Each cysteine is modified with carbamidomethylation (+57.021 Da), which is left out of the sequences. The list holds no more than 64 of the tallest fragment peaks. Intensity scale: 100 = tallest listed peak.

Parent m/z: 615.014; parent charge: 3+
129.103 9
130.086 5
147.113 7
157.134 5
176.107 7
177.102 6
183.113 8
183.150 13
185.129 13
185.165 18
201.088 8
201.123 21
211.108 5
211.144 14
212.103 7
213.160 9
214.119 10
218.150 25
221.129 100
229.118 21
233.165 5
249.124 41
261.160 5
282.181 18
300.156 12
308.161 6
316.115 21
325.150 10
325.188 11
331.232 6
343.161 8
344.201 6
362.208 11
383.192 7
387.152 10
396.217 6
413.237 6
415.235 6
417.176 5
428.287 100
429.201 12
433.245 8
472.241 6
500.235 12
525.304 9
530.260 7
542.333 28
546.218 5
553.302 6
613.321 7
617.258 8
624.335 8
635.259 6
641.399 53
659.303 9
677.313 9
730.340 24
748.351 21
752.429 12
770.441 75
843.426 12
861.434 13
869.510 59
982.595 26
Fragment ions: y(1) at 147.113, y(2) at 218.150, y(3) at 331.232, y(4) at 428.287, y(5) at 542.333, y(6) at 641.399, y(7) at 770.441, y(8) at 869.510, y(9) at 982.595, b(2) at 249.124, b(3) at 362.208, b(4) at 433.245, b(6) at 677.313, b(7) at 748.351, b(8) at 861.434, y(1)-H2O at 129.103, y(1)-NH3 at 130.086, y(2)-NH3 at 201.123, y(5)-NH3 at 525.304, y(7)-H2O at 752.429, b(3)-H2O at 344.201, b(4)-H2O at 415.235, b(6)-H2O at 659.303, b(7)-H2O at 730.340, b(8)-H2O at 843.426, a(2) at 221.129, internal IA-CO at 157.134, internal PL-CO at 183.150, internal IA at 185.129, internal LV-CO at 185.165, internal AE at 201.088, internal VE-H2O at 211.108, internal PL at 211.144, internal NP at 212.103, internal LV at 213.160, internal VN at 214.119, internal VE at 229.118, internal FI-CO at 233.165, internal FI at 261.160, internal PLA at 282.181, internal DAL at 300.156, internal AED at 316.115, internal EVN-H2O at 325.150, internal NPL at 325.188, internal EVN at 343.161, internal AEDA at 387.152, internal DALL at 413.237, internal IAED at 429.201
Matches: {"TFIAEDALLVEVNPLAK": "secure"}
Modified residues: none
Elemental formula: C85H139N19O26
Calculated mass: 1842.0139 Da
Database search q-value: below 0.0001
Species: Streptomyces peucetius
Observed mass: 1842.020 Da
Order not fixed by the main ion series: T1-F2, E5-D6

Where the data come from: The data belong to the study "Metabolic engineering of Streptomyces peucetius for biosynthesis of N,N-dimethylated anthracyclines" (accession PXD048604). Sample from Streptomyces peucetius subsp. caesius. The enzyme used for digestion was trypsin. Which instrument and fragmentation? Q Exactive HF and HCD.